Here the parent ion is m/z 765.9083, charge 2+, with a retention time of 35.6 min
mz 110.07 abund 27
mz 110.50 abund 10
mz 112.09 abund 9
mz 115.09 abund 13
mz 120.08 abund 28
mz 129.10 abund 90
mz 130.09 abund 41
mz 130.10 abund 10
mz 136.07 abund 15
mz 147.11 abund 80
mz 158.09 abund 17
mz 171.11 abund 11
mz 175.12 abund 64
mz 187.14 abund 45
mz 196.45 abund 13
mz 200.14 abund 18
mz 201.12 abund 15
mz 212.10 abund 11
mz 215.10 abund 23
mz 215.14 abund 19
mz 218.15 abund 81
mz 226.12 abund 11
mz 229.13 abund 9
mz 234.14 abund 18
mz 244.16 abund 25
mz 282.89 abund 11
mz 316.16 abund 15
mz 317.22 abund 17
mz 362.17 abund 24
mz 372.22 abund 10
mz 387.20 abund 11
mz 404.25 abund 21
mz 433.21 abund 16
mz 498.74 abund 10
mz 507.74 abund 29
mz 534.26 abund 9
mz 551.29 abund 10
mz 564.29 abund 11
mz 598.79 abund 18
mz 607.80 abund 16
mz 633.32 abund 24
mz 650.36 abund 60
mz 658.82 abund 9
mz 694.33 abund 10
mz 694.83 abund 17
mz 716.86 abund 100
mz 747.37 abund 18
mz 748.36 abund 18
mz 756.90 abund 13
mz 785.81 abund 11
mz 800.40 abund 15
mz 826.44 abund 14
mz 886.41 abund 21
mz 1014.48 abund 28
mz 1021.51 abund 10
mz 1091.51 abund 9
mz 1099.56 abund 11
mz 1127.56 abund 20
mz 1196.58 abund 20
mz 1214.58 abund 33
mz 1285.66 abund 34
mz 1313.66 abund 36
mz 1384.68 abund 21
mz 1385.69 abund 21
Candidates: {"TLQEREEQLSVAK": "99%"}
PTMs: none | Molecular formula: C64H111N19O24 | Precursor error: -1.9 ppm | Explained intensity: 51%
Ions assigned:
mz 110.07 abund 27 (n/a)
mz 110.50 abund 10 (n/a)
mz 112.09 abund 9 (Imm-R-NH3)
mz 115.09 abund 13 (n/a)
mz 120.08 abund 28 (n/a)
mz 129.10 abund 90 (y1-H2O)
mz 130.09 abund 41 (y1-NH3)
mz 130.10 abund 10 (n/a)
mz 136.07 abund 15 (n/a)
mz 147.11 abund 80 (y1)
mz 158.09 abund 17 (n/a)
mz 171.11 abund 11 (n/a)
mz 175.12 abund 64 (n/a)
mz 187.14 abund 45 (a2)
mz 196.45 abund 13 (n/a)
mz 200.14 abund 18 (y2-H2O)
mz 201.12 abund 15 (y2-NH3)
mz 212.10 abund 11 (n/a)
mz 215.10 abund 23 (n/a)
mz 215.14 abund 19 (b2)
mz 218.15 abund 81 (y2)
mz 226.12 abund 11 (n/a)
mz 229.13 abund 9 (n/a)
mz 234.14 abund 18 (n/a)
mz 244.16 abund 25 (n/a)
mz 282.89 abund 11 (n/a)
mz 316.16 abund 15 (n/a)
mz 317.22 abund 17 (y3)
mz 362.17 abund 24 (n/a)
mz 372.22 abund 10 (n/a)
mz 387.20 abund 11 (n/a)
mz 404.25 abund 21 (y4)
mz 433.21 abund 16 (n/a)
mz 498.74 abund 10 (b8-H2O++)
mz 507.74 abund 29 (b8++)
mz 534.26 abund 9 (n/a)
mz 551.29 abund 10 (n/a)
mz 564.29 abund 11 (b9++)
mz 598.79 abund 18 (b10-H2O++)
mz 607.80 abund 16 (b10++)
mz 633.32 abund 24 (n/a)
mz 650.36 abund 60 (n/a)
mz 658.82 abund 9 (n/a)
mz 694.33 abund 10 (n/a)
mz 694.83 abund 17 (n/a)
mz 716.86 abund 100 (n/a)
mz 747.37 abund 18 (n/a)
mz 748.36 abund 18 (n/a)
mz 756.90 abund 13 (prec-H2O++)
mz 785.81 abund 11 (n/a)
mz 800.40 abund 15 (n/a)
mz 826.44 abund 14 (n/a)
mz 886.41 abund 21 (b7)
mz 1014.48 abund 28 (b8)
mz 1021.51 abund 10 (n/a)
mz 1091.51 abund 9 (n/a)
mz 1099.56 abund 11 (n/a)
mz 1127.56 abund 20 (b9)
mz 1196.58 abund 20 (b10-H2O)
mz 1214.58 abund 33 (b10)
mz 1285.66 abund 34 (a11)
mz 1313.66 abund 36 (b11)
mz 1384.68 abund 21 (b12)
mz 1385.69 abund 21 (b12 M+1)

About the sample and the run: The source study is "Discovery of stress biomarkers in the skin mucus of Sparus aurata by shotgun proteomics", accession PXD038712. Origin (species): Sparus aurata. Experimental condition: material: skin mucus; treatment: hypoxia. The protease here was trypsin. The spectra were recorded on Q Exactive.